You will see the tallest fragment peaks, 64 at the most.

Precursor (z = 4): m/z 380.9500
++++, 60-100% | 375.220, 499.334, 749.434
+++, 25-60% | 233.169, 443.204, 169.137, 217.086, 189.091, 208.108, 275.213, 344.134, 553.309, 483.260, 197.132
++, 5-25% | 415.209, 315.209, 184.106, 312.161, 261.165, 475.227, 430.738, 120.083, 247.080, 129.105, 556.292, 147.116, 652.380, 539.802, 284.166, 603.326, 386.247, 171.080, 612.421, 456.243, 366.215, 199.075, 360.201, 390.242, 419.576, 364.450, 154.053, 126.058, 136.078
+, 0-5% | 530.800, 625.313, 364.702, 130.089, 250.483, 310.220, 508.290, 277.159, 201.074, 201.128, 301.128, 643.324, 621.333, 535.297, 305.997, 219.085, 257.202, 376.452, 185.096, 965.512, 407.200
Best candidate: MDPVLSEPVYDKK (0.99)
PTMs: none
Elemental formula: C68H109N15O22S
Calculated monoisotopic mass: 1519.7592 Da
Mass error: +7.7 ppm
Backbone bonds with an ion: 11 of 12
Organism: Homo sapiens
Assigned peaks: y1 at 147.116; y2 at 275.213; y3 at 390.242; y4 at 553.309; y4^2 at 277.159; y5 at 652.380; y6 at 749.434; y6^2 at 375.220; y6^3 at 250.483; y8 at 965.512; y8^2 at 483.260; y9^2 at 539.802; y9^3 at 360.201; b2 at 247.080; b3 at 344.134; b4 at 443.204; b5 at 556.292; b6 at 643.324; y1-H2O at 129.105; y1-NH3 at 130.089; y2-H2O at 257.202; y4-H2O at 535.297; y6-H2O^2 at 366.215; y7-H2O^2 at 430.738; y9-H2O^2 at 530.800; b6-H2O at 625.313; a2 at 219.085; a4 at 415.209; precursor-H2O^4 at 376.452; PVL internal at 310.220; DPV internal at 312.161; YDK internal at 407.200; PVYD internal at 475.227; PVYDK internal at 603.326; immonium Y at 136.078

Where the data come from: The biological source of the sample is Homo sapiens. Proteins were digested with trypsin. Ion dissociation was performed by HCD.